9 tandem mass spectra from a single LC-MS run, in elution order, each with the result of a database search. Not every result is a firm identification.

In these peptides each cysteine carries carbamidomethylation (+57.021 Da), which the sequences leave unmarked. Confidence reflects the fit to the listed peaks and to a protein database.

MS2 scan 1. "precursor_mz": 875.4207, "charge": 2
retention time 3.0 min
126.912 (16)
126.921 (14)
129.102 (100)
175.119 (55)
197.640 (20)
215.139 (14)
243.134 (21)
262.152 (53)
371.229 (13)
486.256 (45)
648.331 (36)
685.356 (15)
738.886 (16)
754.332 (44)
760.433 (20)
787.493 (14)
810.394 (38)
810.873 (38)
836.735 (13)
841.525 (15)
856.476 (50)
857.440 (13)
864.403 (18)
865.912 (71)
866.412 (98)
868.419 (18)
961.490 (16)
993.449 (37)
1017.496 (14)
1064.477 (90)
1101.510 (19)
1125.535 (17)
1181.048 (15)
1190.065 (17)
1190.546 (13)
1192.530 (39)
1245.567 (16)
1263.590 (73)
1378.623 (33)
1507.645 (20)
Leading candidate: KLEDAQAETDEKESR via the M+1 peak (99%)
Elemental formula: C70H117N21O31
Residues the ladder does not order: T9-D10, E11-E13
Peaks accounted for: 175.119 y1, 262.152 y2, 648.331 y5, 864.403 y7, 993.449 y8, 1064.477 y9, 1192.530 y10, 1263.590 y11, 1378.623 y12, 1507.645 y13, 754.332 y13++, 810.873 y14++, 371.229 b3, 486.256 b4, 685.356 b6, 1101.510 b10, 1245.567 y11-H2O, 868.419 b8-NH3, 865.912 parent-H2O++, 866.412 parent-NH3++, 215.139 LE-CO internal, 243.134 LE internal

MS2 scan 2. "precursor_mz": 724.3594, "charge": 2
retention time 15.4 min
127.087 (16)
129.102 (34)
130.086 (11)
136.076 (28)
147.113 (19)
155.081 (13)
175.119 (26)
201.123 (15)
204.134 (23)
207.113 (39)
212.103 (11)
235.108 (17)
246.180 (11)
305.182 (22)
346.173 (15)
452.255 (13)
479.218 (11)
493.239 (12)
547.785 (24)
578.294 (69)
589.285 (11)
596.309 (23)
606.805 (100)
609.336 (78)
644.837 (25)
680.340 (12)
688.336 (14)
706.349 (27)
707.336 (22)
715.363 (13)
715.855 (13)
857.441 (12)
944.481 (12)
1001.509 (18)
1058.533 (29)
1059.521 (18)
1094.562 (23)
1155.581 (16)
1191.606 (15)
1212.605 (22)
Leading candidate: AYGPGGSYNKFTGK via the M+1 peak (99%)
Elemental formula: C66H95N17O20
Residues the ladder does not order: S7-K10
Peaks accounted for: 147.113 y1, 204.134 y2, 305.182 y3, 452.255 y4, 944.481 y8, 1001.509 y9, 1058.533 y10, 1155.581 y11, 578.294 y11++, 1212.605 y12, 606.805 y12++, 688.336 y13++, 235.108 b2, 129.102 y1-H2O, 130.086 y1-NH3, 207.113 a2, 127.087 GP-CO internal, 155.081 GP internal, 212.103 GPG internal, 493.239 SYNK internal, 136.076 imm(Y)

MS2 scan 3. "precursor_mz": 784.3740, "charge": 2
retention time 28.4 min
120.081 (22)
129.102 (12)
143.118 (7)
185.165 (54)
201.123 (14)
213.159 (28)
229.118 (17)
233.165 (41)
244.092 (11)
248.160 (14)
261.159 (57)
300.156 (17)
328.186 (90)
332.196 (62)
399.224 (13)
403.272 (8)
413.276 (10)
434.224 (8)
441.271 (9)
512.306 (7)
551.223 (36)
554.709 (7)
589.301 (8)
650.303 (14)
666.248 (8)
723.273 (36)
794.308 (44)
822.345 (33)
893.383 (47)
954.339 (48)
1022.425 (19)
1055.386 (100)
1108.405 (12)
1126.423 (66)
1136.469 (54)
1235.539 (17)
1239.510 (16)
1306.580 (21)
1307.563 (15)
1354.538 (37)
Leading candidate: LFAVNEAGDSEADTK via the M+1 peak (99%)
Elemental formula: C66H103N17O27
Residues the ladder does not order: L1-F2, G8-D9, S10-E11, A12-D13, T14-K15
Peaks accounted for: 248.160 y2, 434.224 y4, 650.303 y6, 822.345 y8, 893.383 y9, 1022.425 y10, 1136.469 y11, 1235.539 y12, 1306.580 y13, 261.159 b2, 332.196 b3, 129.102 y1-H2O, 233.165 a2, 244.092 AGD internal, 120.081 imm(F)

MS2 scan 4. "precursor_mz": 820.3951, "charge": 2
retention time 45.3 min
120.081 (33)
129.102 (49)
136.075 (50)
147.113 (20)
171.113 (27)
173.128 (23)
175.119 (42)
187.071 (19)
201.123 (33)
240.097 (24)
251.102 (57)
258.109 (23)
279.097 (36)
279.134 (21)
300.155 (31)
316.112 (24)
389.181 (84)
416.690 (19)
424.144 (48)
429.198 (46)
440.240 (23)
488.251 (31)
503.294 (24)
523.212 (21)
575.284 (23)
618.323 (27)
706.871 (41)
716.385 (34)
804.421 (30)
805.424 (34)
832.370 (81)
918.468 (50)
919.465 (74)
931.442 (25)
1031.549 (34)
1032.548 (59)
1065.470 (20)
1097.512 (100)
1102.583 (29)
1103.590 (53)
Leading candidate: DYEQALNSVDQLSR via the M+2 peak (99%)
Elemental formula: C68H108N20O27
Residues the ladder does not order: D1-Y2, E3-Q4, S8-V9, Q11-S13
Peaks accounted for: 175.119 y1, 503.294 y4, 618.323 y5, 804.421 y7, 918.468 y8, 1031.549 y9, 1102.583 y10, 279.097 b2, 251.102 a2, 136.075 imm(Y), 805.424 y7 M+1, 919.465 y8 M+1, 1032.548 y9 M+1, 1103.590 y10 M+1

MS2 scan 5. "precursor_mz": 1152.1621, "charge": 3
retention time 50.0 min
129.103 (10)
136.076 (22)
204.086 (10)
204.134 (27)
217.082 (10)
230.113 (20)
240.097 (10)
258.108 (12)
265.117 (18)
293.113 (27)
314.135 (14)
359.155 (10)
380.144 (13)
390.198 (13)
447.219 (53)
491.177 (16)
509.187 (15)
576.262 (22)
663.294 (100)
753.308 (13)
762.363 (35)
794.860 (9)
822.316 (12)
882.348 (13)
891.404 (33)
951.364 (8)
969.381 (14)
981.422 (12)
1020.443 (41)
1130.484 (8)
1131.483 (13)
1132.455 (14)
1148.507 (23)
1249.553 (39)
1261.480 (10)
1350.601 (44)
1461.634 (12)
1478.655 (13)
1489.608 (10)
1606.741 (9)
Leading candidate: YESEPTDFYEEVTQEQQTTQEEVSEGGEGK via the M+1 peak (98%)
Elemental formula: C145H213N35O63
Residues the ladder does not order: Y1-E2, P5-D7, E11-V12, T13-Q16, G27-E28, G29-K30
Peaks accounted for: 204.134 y2, 390.198 y4, 447.219 y5, 576.262 y6, 663.294 y7, 762.363 y8, 891.404 y9, 1020.443 y10, 1148.507 y11, 1249.553 y12, 1350.601 y13, 1478.655 y14, 293.113 b2, 380.144 b3, 509.187 b4, 822.316 b7, 969.381 b8, 1132.455 b9, 1261.480 b10, 1489.608 b12, 129.103 y1-H2O, 1130.484 y11-H2O, 1131.483 y11-NH3, 1461.634 y14-NH3, 794.860 y15-H2O++, 491.177 b4-H2O, 951.364 b8-H2O, 265.117 a2, 217.082 ES internal, 230.113 TQ internal, 240.097 QE-H2O internal, 258.108 QE internal, 314.135 SEP internal, 359.155 TQE internal, 753.308 PTDFYE internal, 136.076 imm(Y)

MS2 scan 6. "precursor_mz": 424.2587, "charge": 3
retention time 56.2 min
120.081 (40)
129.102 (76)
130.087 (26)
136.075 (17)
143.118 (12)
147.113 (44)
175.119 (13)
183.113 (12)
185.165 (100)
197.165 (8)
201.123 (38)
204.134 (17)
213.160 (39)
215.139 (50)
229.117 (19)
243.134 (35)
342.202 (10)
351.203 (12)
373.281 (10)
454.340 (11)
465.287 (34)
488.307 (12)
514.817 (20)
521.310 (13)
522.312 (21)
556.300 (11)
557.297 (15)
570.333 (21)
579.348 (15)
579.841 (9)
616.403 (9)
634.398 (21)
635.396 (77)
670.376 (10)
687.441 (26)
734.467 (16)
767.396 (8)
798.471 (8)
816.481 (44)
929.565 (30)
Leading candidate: IEVLEGK(me)DLIK (45%); alternatively IEVLE(me)GKDLIK (25%)
Too few site-determining ions to place the modification firmly.
Peaks accounted for for the leading candidate: 147.113 y1, 373.281 y3, 488.307 y4, 687.441 y6, 816.481 y7, 929.565 y8, 465.287 y8++, 514.817 y9++, 243.134 b2, 342.202 b3, 129.102 y1-H2O, 130.087 y1-NH3, 798.471 y7-H2O, 570.333 y10-H2O++, 215.139 a2

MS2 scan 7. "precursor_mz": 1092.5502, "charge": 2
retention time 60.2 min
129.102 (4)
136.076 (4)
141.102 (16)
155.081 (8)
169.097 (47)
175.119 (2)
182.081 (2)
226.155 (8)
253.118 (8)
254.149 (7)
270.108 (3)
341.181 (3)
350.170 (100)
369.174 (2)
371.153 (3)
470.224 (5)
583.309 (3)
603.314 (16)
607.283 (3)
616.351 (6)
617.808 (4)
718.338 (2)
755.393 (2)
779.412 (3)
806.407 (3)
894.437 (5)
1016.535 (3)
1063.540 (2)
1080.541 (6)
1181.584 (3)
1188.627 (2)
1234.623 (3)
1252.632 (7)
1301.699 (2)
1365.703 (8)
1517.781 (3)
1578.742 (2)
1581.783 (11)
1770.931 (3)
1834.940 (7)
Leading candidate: AKVM(ox)AVYDSVTAITDPGVPAY (99%)
Elemental formula: C98H154N22O32S
Residues the ladder does not order: A1-V6, S9-V10, P16-V18
Peaks accounted for: 182.081 y1, 253.118 y2, 350.170 y3, 603.314 y6, 718.338 y7, 616.351 b6, 779.412 b7, 894.437 b8, 1080.541 b10, 1181.584 b11, 1252.632 b12, 1365.703 b13, 1581.783 b15, 1834.940 b18, 1016.535 b10-CH4SO, 1188.627 b12-CH4SO, 1234.623 b12-H2O, 617.808 b12-H2O++, 1517.781 b15-CH4SO, 1770.931 b18-CH4SO, 141.102 PA-CO internal, 155.081 PG internal, 169.097 PA internal, 254.149 PGV internal, 270.108 DPG internal, 369.174 DPGV internal, 371.153 TDPG internal, 136.076 imm(Y)

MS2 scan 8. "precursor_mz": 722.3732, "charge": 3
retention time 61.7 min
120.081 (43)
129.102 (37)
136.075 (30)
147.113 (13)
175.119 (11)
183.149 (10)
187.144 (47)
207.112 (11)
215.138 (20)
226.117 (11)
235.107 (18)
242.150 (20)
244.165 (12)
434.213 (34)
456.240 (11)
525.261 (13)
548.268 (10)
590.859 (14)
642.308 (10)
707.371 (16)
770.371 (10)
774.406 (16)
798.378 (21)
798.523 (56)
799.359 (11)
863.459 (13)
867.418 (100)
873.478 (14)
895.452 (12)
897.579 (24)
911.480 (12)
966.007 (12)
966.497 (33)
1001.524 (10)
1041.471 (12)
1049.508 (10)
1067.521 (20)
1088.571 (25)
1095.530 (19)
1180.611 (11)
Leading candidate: AASHNLGFISSIVPQSSSAYK via the M+1 peak (90%)
Elemental formula: C96H150N26O31
Residues the ladder does not order: A1-I9, S10-I12, S16-Y20
Peaks accounted for: 147.113 y1, 642.308 y6, 770.371 y7, 867.418 y8, 434.213 y8++, 966.497 y9, 911.480 b9, 456.240 b9++, 129.102 y1-H2O, 1067.521 b11-H2O, 1180.611 b12-H2O, 207.112 AY-CO internal, 226.117 PQ internal, 235.107 AY internal, 120.081 imm(F), 136.075 imm(Y)

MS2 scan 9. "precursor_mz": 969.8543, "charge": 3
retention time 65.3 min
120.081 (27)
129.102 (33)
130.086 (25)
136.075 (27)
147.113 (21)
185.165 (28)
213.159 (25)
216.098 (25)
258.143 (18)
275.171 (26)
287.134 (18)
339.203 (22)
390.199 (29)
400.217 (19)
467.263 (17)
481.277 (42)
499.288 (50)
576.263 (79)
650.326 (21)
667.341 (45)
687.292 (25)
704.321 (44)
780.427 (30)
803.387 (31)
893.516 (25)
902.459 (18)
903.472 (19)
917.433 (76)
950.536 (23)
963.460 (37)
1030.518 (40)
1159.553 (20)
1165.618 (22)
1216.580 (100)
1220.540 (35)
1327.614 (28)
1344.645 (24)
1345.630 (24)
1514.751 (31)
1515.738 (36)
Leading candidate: LVNTAPLQQAELLGLQGEINVQGEDQK via the M+2 peak (98%)
Elemental formula: C125H209N35O44
Residues the ladder does not order: L1-V2, N3-A5, P6-E11, G14-L15, G23-E24
Peaks accounted for: 147.113 y1, 275.171 y2, 390.199 y3, 576.263 y5, 704.321 y6, 803.387 y7, 917.433 y8, 1030.518 y9, 1159.553 y10, 1216.580 y11, 1344.645 y12, 1514.751 y14, 213.159 b2, 499.288 b5, 1165.618 b11, 129.102 y1-H2O, 130.086 y1-NH3, 258.143 y2-NH3, 687.292 y6-NH3, 1327.614 y12-NH3, 481.277 b5-H2O, 185.165 a2, 216.098 NT internal, 287.134 NTA internal, 339.203 PLQ internal, 467.263 PLQQ internal, 667.341 PLQQAE internal

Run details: Proteins were cut into peptides with trypsin. The technique used to fragment the peptides was HCD.